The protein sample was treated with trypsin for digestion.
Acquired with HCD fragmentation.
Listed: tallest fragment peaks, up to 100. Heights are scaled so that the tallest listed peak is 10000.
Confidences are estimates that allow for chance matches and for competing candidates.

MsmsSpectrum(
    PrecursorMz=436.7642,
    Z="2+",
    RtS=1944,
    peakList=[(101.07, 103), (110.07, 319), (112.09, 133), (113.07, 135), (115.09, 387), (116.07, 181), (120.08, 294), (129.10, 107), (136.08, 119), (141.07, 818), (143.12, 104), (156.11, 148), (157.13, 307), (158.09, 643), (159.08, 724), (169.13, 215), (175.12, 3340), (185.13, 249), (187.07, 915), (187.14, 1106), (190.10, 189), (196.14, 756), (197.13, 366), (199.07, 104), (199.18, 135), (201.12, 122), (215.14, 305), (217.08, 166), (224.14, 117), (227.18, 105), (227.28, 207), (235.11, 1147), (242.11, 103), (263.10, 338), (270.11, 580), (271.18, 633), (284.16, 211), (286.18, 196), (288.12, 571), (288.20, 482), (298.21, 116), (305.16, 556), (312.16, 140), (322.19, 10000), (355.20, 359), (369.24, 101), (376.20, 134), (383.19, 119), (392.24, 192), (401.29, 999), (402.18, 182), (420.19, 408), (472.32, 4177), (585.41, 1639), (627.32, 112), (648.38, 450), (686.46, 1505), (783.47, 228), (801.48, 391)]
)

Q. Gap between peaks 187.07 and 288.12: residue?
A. Gap 101.05: threonine (T), residue mass 101.05.

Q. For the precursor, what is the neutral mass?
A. The value is 871.514 Da, the product of (m/z − 1.00728) and 2.

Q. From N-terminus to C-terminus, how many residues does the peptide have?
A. The peptide has 8 residues.

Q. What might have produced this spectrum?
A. {"ADTLAILR": "high"}

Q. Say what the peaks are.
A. 112.09: imm. R-NH3 | 157.13: internal-LA-CO | 158.09: y1-NH3+ | 159.08: a2+ | 175.12: y1+ | 185.13: internal-LA | 187.07: b2+ | 187.14: internal-TL-CO | 197.13: internal-TL-H2O | 199.07: internal-DT-H2O | 199.18: internal-IL-CO | 215.14: internal-TL | 217.08: internal-DT | 227.18: internal-IL | 270.11: b3-H2O+ | 271.18: y2-NH3+ | 286.18: internal-TLA | 288.12: b3+ | 288.20: y2+ | 298.21: internal-LAI | 383.19: b4-H2O+ | 392.24: y7-H2O++ | 401.29: y3+ | 472.32: y4+ | 585.41: y5+ | 686.46: y6+ | 783.47: y7-H2O+ | 801.48: y7+

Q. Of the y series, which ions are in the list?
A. y1, y2, y3, y4, y5, y6 and y7.

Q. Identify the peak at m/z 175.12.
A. The annotation at m/z 175.12 is y1+, which stands for the last residue (R), charge 1+.